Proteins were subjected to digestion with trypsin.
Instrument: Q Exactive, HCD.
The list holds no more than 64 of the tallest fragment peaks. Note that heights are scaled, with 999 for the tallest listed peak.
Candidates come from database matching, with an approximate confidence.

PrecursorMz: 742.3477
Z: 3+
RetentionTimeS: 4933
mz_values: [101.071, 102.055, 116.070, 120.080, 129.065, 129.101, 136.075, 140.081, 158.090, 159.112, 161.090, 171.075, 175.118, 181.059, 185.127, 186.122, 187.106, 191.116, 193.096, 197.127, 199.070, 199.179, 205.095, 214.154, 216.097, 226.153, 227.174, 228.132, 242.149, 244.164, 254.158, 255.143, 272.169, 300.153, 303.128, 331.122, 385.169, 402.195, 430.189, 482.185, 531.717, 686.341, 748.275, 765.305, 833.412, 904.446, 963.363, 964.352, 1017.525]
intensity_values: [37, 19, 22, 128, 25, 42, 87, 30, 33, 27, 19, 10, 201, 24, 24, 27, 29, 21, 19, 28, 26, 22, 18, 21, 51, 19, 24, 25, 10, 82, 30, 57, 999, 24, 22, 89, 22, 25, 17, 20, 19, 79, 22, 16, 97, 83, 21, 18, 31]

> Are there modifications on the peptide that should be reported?
No modifications to list.

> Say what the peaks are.
ion	m/z
y1 +R	175.118
y2 +P	272.169
y6	686.341
y7 +F	833.412
y8 +A	904.446
y9 +I	1017.525
b2 +TN	216.097
b3 +D	331.122
b4 +V	430.189
b7 +DGY	765.305
y1-NH3	158.090
y2-H2O	254.158
y2-NH3	255.143
b2-NH3	199.070
b7-NH3	748.275
b9-H2O	963.363
b9-NH3	964.352
a3	303.128
a4	402.195
internal SV-CO	159.112
internal IA	185.127
internal SV	187.106
internal FG	205.095
internal QI-CO	214.154
internal VQ	228.132
internal QI	242.149
internal GEI	300.153
imm(Q)	101.071
imm(E)	102.055
imm(F)	120.080
imm(Y)	136.075

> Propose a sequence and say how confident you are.
* TNDVDGYESVQIAFGEIDPR | 99%

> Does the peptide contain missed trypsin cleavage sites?
No missed sites.

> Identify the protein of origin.
Large ribosomal subunit protein uL3 (rplC, Q9L0E0), residues 43 to 62.

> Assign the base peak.
That peak, m/z 272.169, is y2: the last 2 residues (PR), charge 1+.